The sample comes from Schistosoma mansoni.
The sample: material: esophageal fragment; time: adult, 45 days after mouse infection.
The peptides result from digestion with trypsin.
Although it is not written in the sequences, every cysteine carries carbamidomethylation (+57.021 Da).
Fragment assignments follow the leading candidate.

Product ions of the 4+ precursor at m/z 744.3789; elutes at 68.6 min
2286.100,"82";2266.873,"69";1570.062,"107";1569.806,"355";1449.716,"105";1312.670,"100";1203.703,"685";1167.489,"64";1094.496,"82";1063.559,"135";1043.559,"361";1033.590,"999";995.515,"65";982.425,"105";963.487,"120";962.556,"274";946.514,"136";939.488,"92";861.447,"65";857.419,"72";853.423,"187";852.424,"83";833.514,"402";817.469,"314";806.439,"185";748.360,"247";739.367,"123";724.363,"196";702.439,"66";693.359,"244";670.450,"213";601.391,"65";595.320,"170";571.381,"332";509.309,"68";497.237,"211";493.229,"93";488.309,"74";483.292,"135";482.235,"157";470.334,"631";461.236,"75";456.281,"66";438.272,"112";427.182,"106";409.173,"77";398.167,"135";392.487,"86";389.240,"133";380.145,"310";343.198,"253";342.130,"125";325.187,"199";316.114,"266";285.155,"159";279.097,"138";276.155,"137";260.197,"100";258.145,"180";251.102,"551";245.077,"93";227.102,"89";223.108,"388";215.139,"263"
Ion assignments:
  1043.559 y9
  817.469 y7
  316.114 b3
  258.145 y2-H2O
  276.155 y2
  946.514 y8
  389.240 y3
  488.309 y4
  857.419 b7
  702.439 y6
  601.391 y5
Match: AEDIYHKADELLKEEFPEDTLVIEK
Confidence: 90%
Also possible: none in contention
Calculated monoisotopic mass: 2973.4859 Da
Error: +0.2 ppm
Bonds covered: 10 of 24
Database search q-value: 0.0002
Protein: Spectrin alpha chain (A0A5K4F8H0)
Stretches of unproven order: A1-D3, I4-K7, A8-F16, E24-K25